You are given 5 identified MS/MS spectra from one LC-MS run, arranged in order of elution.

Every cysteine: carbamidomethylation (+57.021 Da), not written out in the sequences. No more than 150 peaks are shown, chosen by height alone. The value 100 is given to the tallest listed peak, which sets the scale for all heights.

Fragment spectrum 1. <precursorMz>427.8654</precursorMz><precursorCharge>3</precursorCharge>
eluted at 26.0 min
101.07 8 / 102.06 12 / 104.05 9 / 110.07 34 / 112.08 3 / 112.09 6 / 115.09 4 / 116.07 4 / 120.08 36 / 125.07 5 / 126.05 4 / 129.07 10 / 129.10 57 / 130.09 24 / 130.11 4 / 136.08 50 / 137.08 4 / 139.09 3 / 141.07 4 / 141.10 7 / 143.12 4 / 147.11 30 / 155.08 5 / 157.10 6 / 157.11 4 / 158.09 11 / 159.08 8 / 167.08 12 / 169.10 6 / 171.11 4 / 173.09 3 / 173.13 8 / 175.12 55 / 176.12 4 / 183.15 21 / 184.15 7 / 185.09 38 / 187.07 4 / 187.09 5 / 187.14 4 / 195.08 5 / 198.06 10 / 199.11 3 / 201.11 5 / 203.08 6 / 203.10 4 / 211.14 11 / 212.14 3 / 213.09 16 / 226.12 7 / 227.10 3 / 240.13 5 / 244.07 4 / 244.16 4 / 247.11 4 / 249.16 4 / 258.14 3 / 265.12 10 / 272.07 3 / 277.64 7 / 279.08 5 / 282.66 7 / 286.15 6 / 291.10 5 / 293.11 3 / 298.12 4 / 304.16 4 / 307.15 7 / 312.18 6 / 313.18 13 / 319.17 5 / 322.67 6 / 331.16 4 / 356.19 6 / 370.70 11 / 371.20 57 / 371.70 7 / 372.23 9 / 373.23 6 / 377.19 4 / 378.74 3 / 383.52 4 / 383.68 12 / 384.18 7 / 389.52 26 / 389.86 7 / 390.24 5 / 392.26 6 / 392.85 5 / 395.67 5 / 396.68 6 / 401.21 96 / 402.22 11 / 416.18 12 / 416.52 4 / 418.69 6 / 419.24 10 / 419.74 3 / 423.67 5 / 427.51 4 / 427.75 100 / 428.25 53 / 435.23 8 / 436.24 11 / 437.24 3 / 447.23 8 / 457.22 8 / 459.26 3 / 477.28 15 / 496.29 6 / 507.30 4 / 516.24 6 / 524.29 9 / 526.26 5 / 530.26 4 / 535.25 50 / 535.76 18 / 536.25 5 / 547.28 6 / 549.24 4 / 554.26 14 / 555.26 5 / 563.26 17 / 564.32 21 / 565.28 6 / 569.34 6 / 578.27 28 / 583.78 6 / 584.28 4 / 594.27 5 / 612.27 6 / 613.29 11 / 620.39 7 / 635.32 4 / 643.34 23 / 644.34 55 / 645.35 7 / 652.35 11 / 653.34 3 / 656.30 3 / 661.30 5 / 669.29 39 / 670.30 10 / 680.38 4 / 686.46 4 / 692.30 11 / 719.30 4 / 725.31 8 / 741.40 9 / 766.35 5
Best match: DPGGRGEPDPER (99%)
Chemical formula: C51H80N18O21
Precursor error: -0.1 ppm
Bonds covered: 7 of 11
Protein match: SRC kinase signaling inhibitor 1 (Srcin1, Q9QWI6)
Labelled peaks:
102.06 Imm-E
112.09 Imm-R-NH3
157.11 y_1-H2O
158.09 y_1-NH3
175.12 y_1
176.12 y_1 isotope
185.09 a_2
195.08 b_2-H2O
201.11 y_3++
213.09 b_2
286.15 y_2-H2O
304.16 y_2
307.15 y_5++
383.68 b_8++
384.18 b_8++ isotope
389.52 y_11+++
389.86 y_11+++ isotope
401.21 y_3
402.22 y_3 isotope
516.24 y_4
535.25 y_10++
535.76 y_10++ isotope
554.26 internal-PGGRGE
555.26 internal-PGGRGE isotope
583.78 y_11++
584.28 y_11++ isotope
613.29 y_5
669.29 b_7
670.30 b_7 isotope
725.31 y_6-NH3
766.35 b_8

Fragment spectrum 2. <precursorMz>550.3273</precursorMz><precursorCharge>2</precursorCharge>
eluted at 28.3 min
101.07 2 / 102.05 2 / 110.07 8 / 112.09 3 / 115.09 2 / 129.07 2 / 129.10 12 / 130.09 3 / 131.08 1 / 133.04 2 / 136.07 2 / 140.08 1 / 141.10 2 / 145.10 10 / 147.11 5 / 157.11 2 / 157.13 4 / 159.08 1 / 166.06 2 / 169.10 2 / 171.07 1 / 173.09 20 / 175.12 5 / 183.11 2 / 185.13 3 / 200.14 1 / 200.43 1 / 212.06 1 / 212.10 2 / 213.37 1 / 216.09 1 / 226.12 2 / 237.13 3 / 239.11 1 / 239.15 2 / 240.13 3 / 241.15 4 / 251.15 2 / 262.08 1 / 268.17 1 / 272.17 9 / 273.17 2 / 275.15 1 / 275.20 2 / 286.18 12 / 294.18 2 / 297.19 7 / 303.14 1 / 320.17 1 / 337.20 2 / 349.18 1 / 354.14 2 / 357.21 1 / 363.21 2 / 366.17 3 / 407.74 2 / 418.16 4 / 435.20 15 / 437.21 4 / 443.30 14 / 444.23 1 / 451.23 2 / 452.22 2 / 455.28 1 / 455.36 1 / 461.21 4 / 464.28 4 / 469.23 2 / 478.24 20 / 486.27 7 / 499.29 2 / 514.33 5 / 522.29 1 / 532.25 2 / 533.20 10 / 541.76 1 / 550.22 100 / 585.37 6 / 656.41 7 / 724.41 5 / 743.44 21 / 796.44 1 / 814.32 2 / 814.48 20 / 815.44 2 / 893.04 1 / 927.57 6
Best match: TALASAAAPAKK (99%)
Chemical formula: C48H86N14O15
Precursor error: +0.3 ppm
Bonds covered: 9 of 11
Protein match: Formin-2 (Fmn2, Q9JL04)
Labelled peaks:
129.10 y_1-H2O
130.09 y_1-NH3
131.08 internal-AS-CO
141.10 internal-AP-CO
145.10 a_2
147.11 y_1
157.13 internal-AL-CO
159.08 internal-AS
169.10 internal-AP
173.09 b_2
185.13 internal-AL
240.13 internal-AAP
268.17 b_3-H2O
275.20 y_2
286.18 b_3
297.19 internal-PAK
357.21 b_4
363.21 y_8-H2O++
407.74 y_9++
443.30 y_4
455.28 y_10-H2O++
464.28 y_10++
514.33 y_5
585.37 y_6
656.41 y_7
743.44 y_8
814.48 y_9
927.57 y_10

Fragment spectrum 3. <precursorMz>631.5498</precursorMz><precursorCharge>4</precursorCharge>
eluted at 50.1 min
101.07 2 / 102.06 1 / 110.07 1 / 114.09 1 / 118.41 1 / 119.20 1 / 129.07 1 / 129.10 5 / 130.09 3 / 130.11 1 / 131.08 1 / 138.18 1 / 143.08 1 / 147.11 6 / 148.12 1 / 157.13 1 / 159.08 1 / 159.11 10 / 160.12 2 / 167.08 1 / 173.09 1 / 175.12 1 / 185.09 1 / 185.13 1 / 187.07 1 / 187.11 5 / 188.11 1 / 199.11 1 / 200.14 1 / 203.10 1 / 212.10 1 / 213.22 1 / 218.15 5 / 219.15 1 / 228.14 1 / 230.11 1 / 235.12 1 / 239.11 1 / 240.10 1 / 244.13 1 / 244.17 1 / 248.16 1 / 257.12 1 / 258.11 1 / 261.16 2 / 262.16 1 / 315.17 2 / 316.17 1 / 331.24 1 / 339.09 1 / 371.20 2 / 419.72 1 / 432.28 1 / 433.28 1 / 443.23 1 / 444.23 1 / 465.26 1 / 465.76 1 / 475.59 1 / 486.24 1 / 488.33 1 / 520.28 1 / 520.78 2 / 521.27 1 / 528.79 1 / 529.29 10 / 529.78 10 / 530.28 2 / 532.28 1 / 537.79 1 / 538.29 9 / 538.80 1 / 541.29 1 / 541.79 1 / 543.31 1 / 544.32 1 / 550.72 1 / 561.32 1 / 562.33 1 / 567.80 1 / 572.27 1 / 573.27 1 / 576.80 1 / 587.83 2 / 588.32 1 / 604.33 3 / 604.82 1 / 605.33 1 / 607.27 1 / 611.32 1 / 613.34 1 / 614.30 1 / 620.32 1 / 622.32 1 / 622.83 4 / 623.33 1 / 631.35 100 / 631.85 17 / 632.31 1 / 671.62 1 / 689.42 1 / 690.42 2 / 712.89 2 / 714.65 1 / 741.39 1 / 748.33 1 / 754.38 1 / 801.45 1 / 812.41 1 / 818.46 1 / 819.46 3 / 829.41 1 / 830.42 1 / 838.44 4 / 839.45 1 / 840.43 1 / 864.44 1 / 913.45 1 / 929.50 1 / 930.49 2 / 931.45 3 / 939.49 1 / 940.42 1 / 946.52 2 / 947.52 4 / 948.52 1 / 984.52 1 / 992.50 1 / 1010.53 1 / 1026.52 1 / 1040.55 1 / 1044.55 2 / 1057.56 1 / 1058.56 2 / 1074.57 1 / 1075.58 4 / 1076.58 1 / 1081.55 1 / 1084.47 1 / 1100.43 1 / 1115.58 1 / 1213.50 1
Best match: IATIHECDSGEASAAATPHPATTSK (99%)
Chemical formula: C104H167N31O40S
Precursor error: -0.3 ppm
Bonds covered: 13 of 24
Protein match: Voltage-dependent calcium channel beta subunit-associated regulatory protein (Cbarp, Q66L44)
Labelled peaks:
102.06 Imm-E
110.07 Imm-H
129.10 y_1-H2O
130.09 y_1-NH3
130.11 y_1-H2O isotope
147.11 y_1
148.12 y_1 isotope
157.13 a_2
185.13 b_2
371.20 y_7++
419.72 y_8++
532.28 y_11-H2O++
541.29 y_11++
541.79 y_11++ isotope
567.80 y_12-H2O++
576.80 y_12++
604.33 y_6
605.33 y_6 isotope
607.27 b_11++
611.32 y_13-H2O++
620.32 y_13++
741.39 y_7
748.33 b_15-H2O++
838.44 y_8
839.45 y_8 isotope
939.49 y_9
940.42 b_8
1010.53 y_10
1081.55 y_11
1084.47 b_10
1213.50 b_11

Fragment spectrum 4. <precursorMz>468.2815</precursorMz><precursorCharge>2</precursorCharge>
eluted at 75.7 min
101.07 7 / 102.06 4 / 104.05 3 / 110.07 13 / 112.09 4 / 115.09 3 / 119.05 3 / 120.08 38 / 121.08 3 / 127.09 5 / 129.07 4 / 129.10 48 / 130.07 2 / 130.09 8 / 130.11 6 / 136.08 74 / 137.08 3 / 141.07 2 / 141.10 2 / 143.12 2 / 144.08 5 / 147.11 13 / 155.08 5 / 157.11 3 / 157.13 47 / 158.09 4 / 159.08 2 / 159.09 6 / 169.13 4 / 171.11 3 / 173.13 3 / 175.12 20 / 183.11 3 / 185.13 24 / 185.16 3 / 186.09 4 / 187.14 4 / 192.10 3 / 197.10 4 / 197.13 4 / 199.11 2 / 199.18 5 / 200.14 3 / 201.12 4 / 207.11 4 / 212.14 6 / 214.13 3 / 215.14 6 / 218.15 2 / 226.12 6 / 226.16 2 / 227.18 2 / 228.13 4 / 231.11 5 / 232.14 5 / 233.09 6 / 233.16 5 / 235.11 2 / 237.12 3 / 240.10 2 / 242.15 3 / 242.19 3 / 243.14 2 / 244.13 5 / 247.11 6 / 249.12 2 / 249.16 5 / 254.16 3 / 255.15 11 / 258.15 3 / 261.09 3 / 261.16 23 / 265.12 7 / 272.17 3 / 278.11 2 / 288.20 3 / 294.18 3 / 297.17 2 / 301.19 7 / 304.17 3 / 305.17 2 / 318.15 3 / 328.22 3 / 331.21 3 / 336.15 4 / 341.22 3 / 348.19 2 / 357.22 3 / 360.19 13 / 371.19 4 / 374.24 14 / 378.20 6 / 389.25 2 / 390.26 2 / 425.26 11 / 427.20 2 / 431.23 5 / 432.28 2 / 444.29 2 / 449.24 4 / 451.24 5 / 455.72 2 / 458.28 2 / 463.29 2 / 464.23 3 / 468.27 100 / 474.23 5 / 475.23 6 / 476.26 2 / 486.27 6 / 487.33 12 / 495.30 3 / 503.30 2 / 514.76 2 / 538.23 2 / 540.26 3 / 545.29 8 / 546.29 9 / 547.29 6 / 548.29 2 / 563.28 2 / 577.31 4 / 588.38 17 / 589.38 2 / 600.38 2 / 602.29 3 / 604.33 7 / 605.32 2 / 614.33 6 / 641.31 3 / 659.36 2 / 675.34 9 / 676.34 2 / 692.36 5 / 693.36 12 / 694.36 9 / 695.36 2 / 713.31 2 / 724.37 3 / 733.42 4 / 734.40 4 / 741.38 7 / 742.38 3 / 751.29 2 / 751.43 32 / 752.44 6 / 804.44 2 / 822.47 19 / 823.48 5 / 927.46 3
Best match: LAYTLLNK (99%)
Chemical formula: C44H74N10O12
Precursor error: -0.3 ppm
Bonds covered: 7 of 7
Labelled peaks:
129.10 y_1-H2O
130.09 y_1-NH3
130.11 y_1-H2O isotope
136.08 Imm-Y
137.08 Imm-Y isotope
147.11 y_1
157.13 a_2
185.13 b_2
244.13 y_2-NH3
261.16 y_2
318.15 internal-AYT-H2O
336.15 internal-AYT
341.22 internal-LLN
348.19 b_3
360.19 internal-YTL-H2O
374.24 y_3
378.20 internal-YTL
431.23 b_4-H2O
449.24 b_4
487.33 y_4
588.38 y_5
589.38 y_5 isotope
734.40 y_6-NH3
751.43 y_6
752.44 y_6 isotope
822.47 y_7
823.48 y_7 isotope
Probably mixed in: YNPTWHCIVGR, charge 3, m/z 468.23; its peaks: y_1 175.12, y_2 232.14, b_2 278.11, y_3 331.21, y_4 444.29, y_5 604.33, y_6 741.38, y_7 927.46

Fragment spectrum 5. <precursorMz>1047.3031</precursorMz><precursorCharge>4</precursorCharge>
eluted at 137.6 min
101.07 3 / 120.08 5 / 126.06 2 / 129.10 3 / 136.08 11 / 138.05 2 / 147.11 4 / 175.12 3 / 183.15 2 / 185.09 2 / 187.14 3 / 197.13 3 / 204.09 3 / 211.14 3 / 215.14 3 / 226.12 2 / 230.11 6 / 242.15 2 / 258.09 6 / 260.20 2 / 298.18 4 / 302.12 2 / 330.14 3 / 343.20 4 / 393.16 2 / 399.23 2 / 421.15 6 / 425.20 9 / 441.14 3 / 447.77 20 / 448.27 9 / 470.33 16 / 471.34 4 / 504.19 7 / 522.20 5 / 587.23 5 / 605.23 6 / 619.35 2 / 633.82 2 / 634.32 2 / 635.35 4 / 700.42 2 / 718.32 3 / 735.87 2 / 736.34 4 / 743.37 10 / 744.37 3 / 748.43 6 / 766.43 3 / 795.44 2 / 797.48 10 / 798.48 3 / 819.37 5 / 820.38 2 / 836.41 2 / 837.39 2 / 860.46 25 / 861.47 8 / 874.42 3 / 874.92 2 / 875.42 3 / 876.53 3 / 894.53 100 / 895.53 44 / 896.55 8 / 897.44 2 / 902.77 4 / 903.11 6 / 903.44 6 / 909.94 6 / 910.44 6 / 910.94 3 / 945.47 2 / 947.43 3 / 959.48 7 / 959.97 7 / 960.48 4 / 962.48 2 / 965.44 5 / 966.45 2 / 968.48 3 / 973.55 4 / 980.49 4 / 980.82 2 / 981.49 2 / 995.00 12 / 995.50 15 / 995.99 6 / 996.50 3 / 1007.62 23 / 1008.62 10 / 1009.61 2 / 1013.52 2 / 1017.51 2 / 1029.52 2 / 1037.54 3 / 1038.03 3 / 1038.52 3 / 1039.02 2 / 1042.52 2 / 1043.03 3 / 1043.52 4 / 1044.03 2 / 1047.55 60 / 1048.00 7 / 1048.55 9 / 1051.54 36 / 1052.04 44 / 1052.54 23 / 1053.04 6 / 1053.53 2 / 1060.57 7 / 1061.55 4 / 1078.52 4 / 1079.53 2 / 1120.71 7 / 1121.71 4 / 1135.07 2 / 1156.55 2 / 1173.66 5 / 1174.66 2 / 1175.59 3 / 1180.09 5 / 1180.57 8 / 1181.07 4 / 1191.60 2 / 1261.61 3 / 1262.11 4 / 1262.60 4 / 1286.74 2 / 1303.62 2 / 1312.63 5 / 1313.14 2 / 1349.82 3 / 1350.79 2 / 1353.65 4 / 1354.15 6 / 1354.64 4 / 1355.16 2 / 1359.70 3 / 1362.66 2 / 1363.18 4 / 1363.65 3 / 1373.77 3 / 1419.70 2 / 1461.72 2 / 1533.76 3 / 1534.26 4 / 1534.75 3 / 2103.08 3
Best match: DKRDEVPQGQLGFYNAVAIPCYTTLTQILPPTEPLLK (99%)
Chemical formula: C190H301N47O57S
Precursor error: +0.3 ppm
Bonds covered: 22 of 36
Labelled peaks:
101.07 Imm-Q
120.08 Imm-F
129.10 y_1-H2O
136.08 Imm-Y
147.11 y_1
183.15 internal-IP-CO
187.14 y_3++
197.13 internal-VP
211.14 internal-IP
215.14 internal-TL
226.12 b_2-H2O
230.11 internal-TQ
242.15 internal-QL
258.09 internal-PC
260.20 y_2
343.20 internal-LTQ
421.15 internal-PCY
425.20 internal-PPTE
447.77 y_8++
448.27 y_8++ isotope
470.33 y_4
471.34 y_4 isotope
633.82 b_11++
634.32 b_11++ isotope
700.42 y_6
735.87 b_13++
743.37 b_6
744.37 b_6 isotope
797.48 y_7
798.48 y_7 isotope
874.42 b_15++
874.92 b_15++ isotope
875.42 b_15++ 2nd isotope
876.53 y_8-H2O
894.53 y_8
895.53 y_8 isotope
909.94 b_16++
910.44 b_16++ isotope
910.94 b_16++ 2nd isotope
959.48 b_17++
959.97 b_17++ isotope
960.48 b_17++ 2nd isotope
968.48 b_8
995.00 b_18++
995.50 b_18++ isotope
995.99 b_18++ 2nd isotope
996.50 b_18++ 3rd isotope
1007.62 y_9
1008.62 y_9 isotope
1042.52 b_19-H2O++
1043.03 b_19-H2O++ isotope
1051.54 b_19++
1052.04 b_19++ isotope
1052.54 b_19++ 2nd isotope
1053.04 b_19++ 3rd isotope
1120.71 y_10
1121.71 y_10 isotope
1180.09 b_21++
1261.61 b_22++
1262.11 b_22++ isotope
1262.60 b_22++ 2nd isotope
1303.62 b_23-NH3++
1349.82 y_12
1353.65 b_24-H2O++
1354.15 b_24-H2O++ isotope
1362.66 b_24++
1363.18 b_24++ isotope
1533.76 b_27++
1534.26 b_27++ isotope
1534.75 b_27++ 2nd isotope

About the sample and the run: Sample organism: Mus musculus. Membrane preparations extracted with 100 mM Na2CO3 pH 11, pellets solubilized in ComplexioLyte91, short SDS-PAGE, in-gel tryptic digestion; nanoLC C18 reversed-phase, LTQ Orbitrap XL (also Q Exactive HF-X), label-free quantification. The sample: genotype: wild type; material: forebrain; extract: integral membrane fraction (carbonate-extracted); time: adult. Protein digestion was performed with trypsin.